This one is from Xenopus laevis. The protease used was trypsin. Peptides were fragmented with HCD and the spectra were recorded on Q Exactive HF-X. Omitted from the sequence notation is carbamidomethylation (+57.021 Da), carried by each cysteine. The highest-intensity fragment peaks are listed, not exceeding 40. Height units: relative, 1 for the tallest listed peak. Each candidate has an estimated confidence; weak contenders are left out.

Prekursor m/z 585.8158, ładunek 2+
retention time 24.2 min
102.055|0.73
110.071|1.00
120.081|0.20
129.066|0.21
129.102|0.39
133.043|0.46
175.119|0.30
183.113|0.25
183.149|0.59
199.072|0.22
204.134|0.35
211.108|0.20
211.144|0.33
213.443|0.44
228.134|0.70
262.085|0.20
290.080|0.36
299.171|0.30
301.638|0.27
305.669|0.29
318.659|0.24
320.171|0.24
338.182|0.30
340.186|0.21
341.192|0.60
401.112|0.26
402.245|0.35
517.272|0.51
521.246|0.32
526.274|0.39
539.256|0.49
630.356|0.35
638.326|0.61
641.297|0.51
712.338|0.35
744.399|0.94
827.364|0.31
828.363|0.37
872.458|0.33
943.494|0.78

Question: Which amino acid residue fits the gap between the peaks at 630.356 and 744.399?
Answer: The observed gap, 114.043, agrees with the residue mass of asparagine (N), 114.043.

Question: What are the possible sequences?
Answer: {"LNAQNIDLNR": "99%"}

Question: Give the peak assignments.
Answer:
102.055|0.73 ?
110.071|1.00 ?
120.081|0.20 ?
129.066|0.21 ?
129.102|0.39 ?
133.043|0.46 ?
175.119|0.30 y1
183.113|0.25 ?
183.149|0.59 ?
199.072|0.22 ?
204.134|0.35 ?
211.108|0.20 b2-NH3
211.144|0.33 ?
213.443|0.44 ?
228.134|0.70 b2
262.085|0.20 ?
290.080|0.36 ?
299.171|0.30 b3
301.638|0.27 ?
305.669|0.29 ?
318.659|0.24 ?
320.171|0.24 ?
338.182|0.30 ?
340.186|0.21 ?
341.192|0.60 ?
401.112|0.26 ?
402.245|0.35 y3
517.272|0.51 y4
521.246|0.32 ?
526.274|0.39 ?
539.256|0.49 ?
630.356|0.35 y5
638.326|0.61 ?
641.297|0.51 ?
712.338|0.35 ?
744.399|0.94 y6
827.364|0.31 ?
828.363|0.37 ?
872.458|0.33 y7
943.494|0.78 y8